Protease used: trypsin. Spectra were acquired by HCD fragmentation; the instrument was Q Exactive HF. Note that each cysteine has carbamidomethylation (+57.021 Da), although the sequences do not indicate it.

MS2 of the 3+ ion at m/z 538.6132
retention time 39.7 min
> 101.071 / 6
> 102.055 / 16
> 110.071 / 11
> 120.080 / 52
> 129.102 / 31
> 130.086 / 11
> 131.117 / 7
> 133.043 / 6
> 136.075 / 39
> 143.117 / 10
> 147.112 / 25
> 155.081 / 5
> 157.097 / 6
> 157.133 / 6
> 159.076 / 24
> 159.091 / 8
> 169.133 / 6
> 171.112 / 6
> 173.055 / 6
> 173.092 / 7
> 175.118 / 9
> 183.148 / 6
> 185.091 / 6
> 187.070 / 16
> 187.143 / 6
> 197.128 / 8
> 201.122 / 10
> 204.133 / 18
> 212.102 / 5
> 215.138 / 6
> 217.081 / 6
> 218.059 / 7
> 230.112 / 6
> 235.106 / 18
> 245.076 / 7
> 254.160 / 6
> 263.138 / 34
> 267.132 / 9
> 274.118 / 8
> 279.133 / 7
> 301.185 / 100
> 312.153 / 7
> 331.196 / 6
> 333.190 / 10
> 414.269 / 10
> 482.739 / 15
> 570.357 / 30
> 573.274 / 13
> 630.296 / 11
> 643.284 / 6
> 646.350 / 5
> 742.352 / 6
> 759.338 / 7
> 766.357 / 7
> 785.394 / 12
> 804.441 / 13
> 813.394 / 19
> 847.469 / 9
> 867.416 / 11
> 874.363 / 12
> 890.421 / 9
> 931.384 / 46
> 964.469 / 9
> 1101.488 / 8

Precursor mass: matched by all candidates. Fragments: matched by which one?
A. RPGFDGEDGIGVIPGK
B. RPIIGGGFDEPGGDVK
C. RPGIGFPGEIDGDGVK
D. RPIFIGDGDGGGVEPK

Which one? A, RPGFDGEDGIGVIPGK. Matching the b and y ions to the spectrum gives 12 for A, 2 for B, 2 for C and 2 for D.

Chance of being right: 0.99
Peak annotations: {"147.11": "y1", "204.13": "y2", "301.19": "y3", "414.27": "y4", "570.36": "y6", "254.16": "b2", "573.27": "b5", "630.30": "b6", "759.34": "b7", "874.36": "b8", "931.38": "b9", "1101.49": "b11", "129.10": "y1-H2O", "130.09": "y1-NH3", "143.12": "internal GI-CO", "155.08": "internal PG", "157.10": "internal GV", "159.08": "internal GE-CO", "171.11": "internal GI", "173.06": "internal DG", "187.07": "internal GE", "217.08": "internal ED-CO", "245.08": "internal ED", "102.06": "immonium E", "120.08": "immonium F"}